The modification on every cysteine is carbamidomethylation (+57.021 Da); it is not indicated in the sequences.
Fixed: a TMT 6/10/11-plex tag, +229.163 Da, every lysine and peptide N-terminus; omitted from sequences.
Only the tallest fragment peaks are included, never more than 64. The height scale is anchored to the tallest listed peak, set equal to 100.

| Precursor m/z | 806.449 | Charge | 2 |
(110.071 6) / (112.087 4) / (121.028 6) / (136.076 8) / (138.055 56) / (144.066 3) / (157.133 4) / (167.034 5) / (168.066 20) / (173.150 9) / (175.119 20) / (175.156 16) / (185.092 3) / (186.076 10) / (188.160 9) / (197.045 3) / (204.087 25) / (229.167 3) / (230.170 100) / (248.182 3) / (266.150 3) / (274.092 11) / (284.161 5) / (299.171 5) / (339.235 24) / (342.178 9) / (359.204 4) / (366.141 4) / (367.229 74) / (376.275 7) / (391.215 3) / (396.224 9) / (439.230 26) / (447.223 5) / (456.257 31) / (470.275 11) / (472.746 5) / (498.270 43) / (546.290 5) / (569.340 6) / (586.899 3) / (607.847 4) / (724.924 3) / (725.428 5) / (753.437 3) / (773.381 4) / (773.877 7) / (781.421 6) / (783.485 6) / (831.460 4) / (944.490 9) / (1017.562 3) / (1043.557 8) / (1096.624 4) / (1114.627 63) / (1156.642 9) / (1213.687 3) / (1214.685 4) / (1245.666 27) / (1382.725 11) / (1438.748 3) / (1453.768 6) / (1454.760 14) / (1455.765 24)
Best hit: HMPSVYVLPPSR
Estimated confidence: high, 99%
Mods: only the fixed ones | Share of listed intensity explained: 62% | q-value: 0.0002 | Observed mass: 1610.883 Da
Labelled peaks: imm. H at 110.071; imm. R-NH3 at 112.087; imm. Y at 136.076; y(1) at 175.119; internal PS at 185.092; tag ion at 230.170; internal PSV-H2O at 266.150; internal PSV at 284.161; a(1) at 339.235; y(3)-NH3 at 342.178; y(3) at 359.204; b(1) at 367.229; y(4)-NH3 at 439.230; internal PSVY at 447.223; y(4) at 456.257; a(2) at 470.275; b(6)++ at 472.746; b(2) at 498.270; internal PSVYV at 546.290; y(5) at 569.340; b(5) at 781.421; b(6) at 944.490; y(9) at 1017.562; b(7) at 1043.557; y(10)-H2O at 1096.624; y(10) at 1114.627; b(8) at 1156.642; y(11) at 1245.666

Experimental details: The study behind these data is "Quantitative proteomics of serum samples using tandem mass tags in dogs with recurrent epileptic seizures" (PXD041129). organism=Canis lupus. The sample: material: serum. Digested with trypsin. Measurements were performed with Q Exactive as the instrument.